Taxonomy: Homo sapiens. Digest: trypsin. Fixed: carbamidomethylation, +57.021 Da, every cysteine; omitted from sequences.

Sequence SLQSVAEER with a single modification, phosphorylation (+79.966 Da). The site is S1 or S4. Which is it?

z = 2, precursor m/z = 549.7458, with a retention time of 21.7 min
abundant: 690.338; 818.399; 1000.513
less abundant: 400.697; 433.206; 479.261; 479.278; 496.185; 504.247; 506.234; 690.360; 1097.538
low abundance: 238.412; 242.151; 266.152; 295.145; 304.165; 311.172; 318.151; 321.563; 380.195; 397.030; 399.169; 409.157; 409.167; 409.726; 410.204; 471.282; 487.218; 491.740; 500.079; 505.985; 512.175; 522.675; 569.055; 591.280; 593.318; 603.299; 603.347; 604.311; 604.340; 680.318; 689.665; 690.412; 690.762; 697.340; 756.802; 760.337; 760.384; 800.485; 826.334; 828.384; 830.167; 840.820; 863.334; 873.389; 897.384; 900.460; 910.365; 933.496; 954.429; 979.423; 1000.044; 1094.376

Localized to S1: S[Phospho]LQSVAEER. Localization to S1 is in line with y6 at 690.338 and y7 at 818.399; localization to S4 is not.

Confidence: very strong, 99%
Explained peaks: 690.34: y6 | 818.40: y7 | 504.25: y4 | 400.70: y7-18(2+) | 433.21: y3 | 496.19: b4 | 311.17: b3-98 | 603.30: y5 | 304.17: y2 | 487.22: y4-17 | 697.34: b7-98